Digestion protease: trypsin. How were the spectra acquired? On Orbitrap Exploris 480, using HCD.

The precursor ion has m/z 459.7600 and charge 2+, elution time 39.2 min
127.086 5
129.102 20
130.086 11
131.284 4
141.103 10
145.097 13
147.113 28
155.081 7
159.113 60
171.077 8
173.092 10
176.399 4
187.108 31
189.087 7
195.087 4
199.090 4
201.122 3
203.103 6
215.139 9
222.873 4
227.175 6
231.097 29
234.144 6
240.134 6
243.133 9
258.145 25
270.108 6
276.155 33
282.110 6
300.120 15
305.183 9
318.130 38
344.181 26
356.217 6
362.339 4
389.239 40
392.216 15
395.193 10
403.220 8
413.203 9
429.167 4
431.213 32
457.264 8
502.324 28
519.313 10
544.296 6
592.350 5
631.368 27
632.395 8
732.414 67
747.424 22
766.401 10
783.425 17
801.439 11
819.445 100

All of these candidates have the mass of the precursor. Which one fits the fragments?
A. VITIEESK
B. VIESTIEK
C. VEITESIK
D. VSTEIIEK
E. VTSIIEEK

D, sequence VSTEIIEK. Tally of matched b and y ions: 3 for A, 4 for B, 2 for C, 8 for D and 5 for E.

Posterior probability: 99%
What each peak is:
129.102,y1-H2O
130.086,y1-NH3
147.113,y1
159.113,a2
171.077,int(ST-H2O)
187.108,b2
189.087,int(ST)
203.103,int(TE-CO)
215.139,int(EI-CO)
227.175,int(II)
231.097,int(TE)
243.133,int(EI)
258.145,y2-H2O
276.155,y2
300.120,int(STE-H2O)
318.130,int(STE)
344.181,int(TEI)
356.217,int(EII)
389.239,y3
431.213,int(STEI)
457.264,int(TEII)
502.324,y4
631.368,y5
732.414,y6
801.439,y7-H2O
819.445,y7